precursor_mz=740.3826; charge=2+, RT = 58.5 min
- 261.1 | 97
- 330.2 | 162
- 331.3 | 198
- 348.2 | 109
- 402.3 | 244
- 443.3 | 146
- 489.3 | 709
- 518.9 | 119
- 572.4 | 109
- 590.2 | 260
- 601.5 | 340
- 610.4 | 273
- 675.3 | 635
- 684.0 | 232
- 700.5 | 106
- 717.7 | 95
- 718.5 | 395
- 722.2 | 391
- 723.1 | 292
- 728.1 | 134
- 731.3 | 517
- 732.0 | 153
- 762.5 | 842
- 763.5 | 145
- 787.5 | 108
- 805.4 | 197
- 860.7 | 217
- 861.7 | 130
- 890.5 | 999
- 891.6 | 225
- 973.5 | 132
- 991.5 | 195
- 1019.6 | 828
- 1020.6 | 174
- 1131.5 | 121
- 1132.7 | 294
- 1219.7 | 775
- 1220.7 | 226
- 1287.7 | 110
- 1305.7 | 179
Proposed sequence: IFSLEQSWSAGVR (99%)
Formula: C67H102N18O20
Matched intensity: 85%
Order taken from the database: G11-V12
Explained peaks: 261.1 (b2); 330.2 (b3-H2O); 331.3 (y3); 348.2 (b3); 402.3 (y4); 443.3 (b4-H2O); 489.3 (y5); 572.4 (b5-H2O); 601.5 (y11-H2O++); 610.4 (y11++); 675.3 (y6); 684.0 (y12++); 700.5 (b6-H2O); 718.5 (b6); 731.3 (prec-H2O++); 762.5 (y7); 763.5 (y7 13C); 787.5 (b7-H2O); 805.4 (b7); 890.5 (y8); 891.6 (y8 13C); 973.5 (b8-H2O); 991.5 (b8); 1019.6 (y9); 1020.6 (y9 13C); 1131.5 (b10-H2O); 1132.7 (y10); 1219.7 (y11); 1220.7 (y11 13C); 1287.7 (b12-H2O); 1305.7 (b12)

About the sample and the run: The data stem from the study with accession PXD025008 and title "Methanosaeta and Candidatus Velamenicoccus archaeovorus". Experimental condition: run type: fraction series; organism: Methanosaeta and Candidatus Velamenicoccus archaeovorus (enrichment culture); material: cells; medium: methanogenic medium with limonene as carbon source; extract: 10 000 S pellet (10kS cells); fraction: gel slice 10. Protease used: trypsin. Instrument = LTQ Orbitrap Velos; fragmentation = CID. Fragment m/z values are accurate only to about 0.5.